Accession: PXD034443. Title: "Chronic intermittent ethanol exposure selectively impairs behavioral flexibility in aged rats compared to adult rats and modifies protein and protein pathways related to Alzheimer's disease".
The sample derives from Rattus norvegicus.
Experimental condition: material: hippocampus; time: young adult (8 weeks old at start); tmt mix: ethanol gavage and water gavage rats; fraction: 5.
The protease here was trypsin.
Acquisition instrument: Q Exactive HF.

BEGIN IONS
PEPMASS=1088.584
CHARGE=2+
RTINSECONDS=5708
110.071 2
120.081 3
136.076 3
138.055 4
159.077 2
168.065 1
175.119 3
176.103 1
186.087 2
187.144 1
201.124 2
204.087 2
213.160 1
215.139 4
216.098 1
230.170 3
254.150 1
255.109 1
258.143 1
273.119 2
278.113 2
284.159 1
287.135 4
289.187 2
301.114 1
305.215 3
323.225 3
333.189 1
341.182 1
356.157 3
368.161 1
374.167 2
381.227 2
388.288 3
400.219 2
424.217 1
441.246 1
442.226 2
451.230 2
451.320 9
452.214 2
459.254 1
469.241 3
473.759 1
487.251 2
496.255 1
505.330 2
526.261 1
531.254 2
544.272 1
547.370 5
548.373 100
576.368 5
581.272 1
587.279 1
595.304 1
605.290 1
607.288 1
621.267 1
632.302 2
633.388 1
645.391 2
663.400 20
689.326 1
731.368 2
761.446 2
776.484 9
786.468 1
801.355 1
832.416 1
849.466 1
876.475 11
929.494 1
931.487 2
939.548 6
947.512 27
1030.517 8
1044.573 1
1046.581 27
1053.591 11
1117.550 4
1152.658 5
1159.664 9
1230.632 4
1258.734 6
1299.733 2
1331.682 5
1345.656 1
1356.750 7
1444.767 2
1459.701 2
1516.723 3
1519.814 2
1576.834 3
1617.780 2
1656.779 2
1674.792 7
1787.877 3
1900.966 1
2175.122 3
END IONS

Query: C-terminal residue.
Lysine, written K.

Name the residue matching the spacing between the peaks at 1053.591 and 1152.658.
Observed difference: 99.067. Matching residue: valine (V). Residue mass: 99.068.

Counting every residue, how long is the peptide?
Residue count: 17.

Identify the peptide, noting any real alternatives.
ITGQSLGYGFVNYIDPK(tmtpro) [almost certain, 99%]

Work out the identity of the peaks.
| m/z | ion |
|---|---|
| 548.373 | y2+ |
| 663.400 | y3+ |
| 1053.591 | y6+ |
| 451.320 | y1+ |
| 776.484 | y4+ |
| 1356.750 | y9+ |
| 939.548 | y5+ |
| 1152.658 | y7+ |
| 287.135 | internal TGQ |
| 215.139 | b2+ |
| 469.241 | b5-H2O+ |
| 305.215 | tag ion |
| 136.076 | immonium Y |
| 1576.834 | y11+ |
| 120.081 | immonium F |
| 487.251 | b5+ |
| 186.087 | internal GQ |
| 1299.733 | y8+ |
| 374.167 | internal TGQS |
| 400.219 | b4+ |
| 159.077 | internal TG |
| 1519.814 | y10+ |
| 278.113 | internal NY |
| 645.391 | y3-H2O+ |
| 273.119 | internal GQS |
| 201.124 | internal SL |
| 258.143 | internal SLG |
| 216.098 | internal QS |
| 254.150 | b3-H2O+ |
| 255.109 | internal GQS-H2O |
| 459.254 | a5+ |
| 187.144 | a2+ |
| 368.161 | internal YGF |